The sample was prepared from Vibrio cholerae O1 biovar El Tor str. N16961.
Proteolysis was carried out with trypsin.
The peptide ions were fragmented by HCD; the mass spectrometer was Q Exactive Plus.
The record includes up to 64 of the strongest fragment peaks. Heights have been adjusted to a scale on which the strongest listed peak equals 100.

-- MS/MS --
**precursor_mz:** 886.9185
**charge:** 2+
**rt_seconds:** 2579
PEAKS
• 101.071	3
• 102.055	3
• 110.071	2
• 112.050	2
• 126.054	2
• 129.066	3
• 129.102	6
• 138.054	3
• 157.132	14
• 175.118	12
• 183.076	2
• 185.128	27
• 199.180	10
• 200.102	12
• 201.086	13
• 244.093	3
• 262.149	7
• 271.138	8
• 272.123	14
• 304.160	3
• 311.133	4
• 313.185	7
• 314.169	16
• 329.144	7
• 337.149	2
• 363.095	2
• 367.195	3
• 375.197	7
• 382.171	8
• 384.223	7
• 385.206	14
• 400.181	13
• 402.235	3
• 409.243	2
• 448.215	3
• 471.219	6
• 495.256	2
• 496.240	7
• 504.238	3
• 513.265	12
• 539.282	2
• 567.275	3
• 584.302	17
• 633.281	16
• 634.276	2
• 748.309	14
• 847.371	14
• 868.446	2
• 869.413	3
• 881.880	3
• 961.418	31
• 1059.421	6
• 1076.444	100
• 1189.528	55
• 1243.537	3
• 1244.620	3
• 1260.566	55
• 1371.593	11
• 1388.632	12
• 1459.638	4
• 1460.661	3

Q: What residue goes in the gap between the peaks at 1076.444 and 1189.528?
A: Measured gap 113.084 versus residue mass 113.084: a match to leucine or isoleucine (L/I).

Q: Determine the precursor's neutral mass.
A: Mass (neutral) 1771.822 Da, computed as (m/z − 1.00728) × 2.

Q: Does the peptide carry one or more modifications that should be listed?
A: Yes. Reportable: deamidation on N8.

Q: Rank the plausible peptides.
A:
- IAEAQALN[Deamidated]NVDEEAER (prob. 95%)

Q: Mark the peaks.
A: 1076.444 [y9], 1260.566 [y11], 1189.528 [y10], 961.418 [y8], 185.128 [b2], 584.302 [b6], 314.169 [b3], 633.281 [y5], 847.371 [y7], 157.132 [a2], 748.309 [y6], 385.206 [b4], 272.123 [internal AEA], 400.181 [internal AEAQ], 201.086 [internal AE], 1388.632 [y12], 200.102 [internal AQ], 513.265 [b5], 175.118 [y1], 1371.593 [y12-NH3], 271.138 [internal AQA], 375.197 [y3], 329.144 [internal EAQ], 496.240 [b5-NH3], 313.185 [internal QAL], 384.223 [internal AQAL], 1059.421 [y9-NH3], 311.133 [internal EAQ-H2O], 504.238 [y4], 101.071 [imm(Q)], 304.160 [y2], 102.055 [imm(E)], 367.195 [b4-H2O], 1243.537 [y11-NH3], 567.275 [b6-NH3], 183.076 [internal AE-H2O], 495.256 [b5-H2O]